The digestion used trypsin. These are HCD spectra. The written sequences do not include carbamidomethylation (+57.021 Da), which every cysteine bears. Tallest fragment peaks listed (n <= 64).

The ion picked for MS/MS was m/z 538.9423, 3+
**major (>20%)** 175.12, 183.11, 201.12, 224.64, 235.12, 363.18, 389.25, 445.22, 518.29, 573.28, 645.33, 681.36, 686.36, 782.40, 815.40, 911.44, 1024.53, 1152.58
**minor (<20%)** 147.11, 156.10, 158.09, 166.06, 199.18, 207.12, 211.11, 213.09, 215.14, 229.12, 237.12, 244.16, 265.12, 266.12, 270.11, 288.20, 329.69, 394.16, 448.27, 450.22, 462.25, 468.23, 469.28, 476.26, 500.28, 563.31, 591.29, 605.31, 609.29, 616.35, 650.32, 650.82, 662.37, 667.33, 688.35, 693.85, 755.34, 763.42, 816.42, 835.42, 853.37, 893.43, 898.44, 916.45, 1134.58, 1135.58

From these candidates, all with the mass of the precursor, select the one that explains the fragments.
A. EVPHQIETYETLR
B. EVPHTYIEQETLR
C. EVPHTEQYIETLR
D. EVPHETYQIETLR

Answer: A
In terms of matched b and y ions, the counts are 13 for A, 8 for B, 8 for C and 8 for D.

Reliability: 99%
Peak identities: a2 at 201.12, y4 at 518.29, int. PH at 235.12, y6 at 782.40, y5 at 681.36, y3 at 389.25, b5-H2O at 573.28, y1 at 175.12, y9 at 1152.58, int. PHQ at 363.18, b6-H2O at 686.36, y7 at 911.44, b7-H2O at 815.40, y8 at 1024.53, b4-H2O at 445.22, y10++ at 645.33, y4-H2O at 500.28, int. TY-CO at 237.12, int. PHQI at 476.26, y7-H2O at 893.43, b2 at 229.12, b2-H2O at 211.11, int. HQ at 266.12, b8-H2O at 916.45, y11++ at 693.85, int. PH-CO at 207.12, y9-H2O M+1 at 1135.58, int. TY at 265.12, y2 at 288.20, y1-NH3 at 158.09, y9-H2O at 1134.58, int. ETY at 394.16, b5 at 591.29, int. VPHQ at 462.25, int. TL at 215.14